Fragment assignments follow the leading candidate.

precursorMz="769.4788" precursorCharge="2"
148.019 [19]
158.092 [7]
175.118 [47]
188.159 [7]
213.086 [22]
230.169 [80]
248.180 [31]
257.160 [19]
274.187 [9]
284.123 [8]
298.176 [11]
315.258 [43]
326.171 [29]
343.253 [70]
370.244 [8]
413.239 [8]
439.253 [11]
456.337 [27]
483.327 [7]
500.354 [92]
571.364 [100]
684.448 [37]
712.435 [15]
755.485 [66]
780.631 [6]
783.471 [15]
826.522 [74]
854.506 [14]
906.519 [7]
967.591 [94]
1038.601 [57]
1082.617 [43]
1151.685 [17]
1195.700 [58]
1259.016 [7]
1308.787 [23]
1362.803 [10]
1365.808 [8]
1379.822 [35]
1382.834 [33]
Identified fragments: [(175.118, "y1"), (274.187, "y2"), (500.354, "y4"), (712.435, "y6"), (783.471, "y7"), (854.506, "y8"), (967.591, "y9"), (1082.617, "y10"), (1195.700, "y11"), (343.253, "b1"), (456.337, "b2"), (571.364, "b3"), (684.448, "b4"), (755.485, "b5"), (826.522, "b6"), (1038.601, "b8"), (1151.685, "b9"), (158.092, "y1-NH3"), (257.160, "y2-NH3"), (370.244, "y3-NH3"), (483.327, "y4-NH3"), (315.258, "a1"), (213.086, "int. PD"), (284.123, "int. APD"), (326.171, "int. PDI"), (413.239, "int. LDLA"), (439.253, "int. PDII"), (230.169, "tag ion")]
Peptide call: [TMT6plex]-LLDLAAPDIIVR
Confidence: 99%
Other possibilities: nothing close
PTMs: a TMT 6/10/11-plex tag on the N-terminus; Monoisotopic mass: 1536.9442 Da; Explained intensity: 84%; Backbone bonds with an ion: 10 of 11; Neutral mass: 1536.943 Da

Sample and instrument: The protease here was trypsin. Which instrument? Orbitrap Fusion Lumos.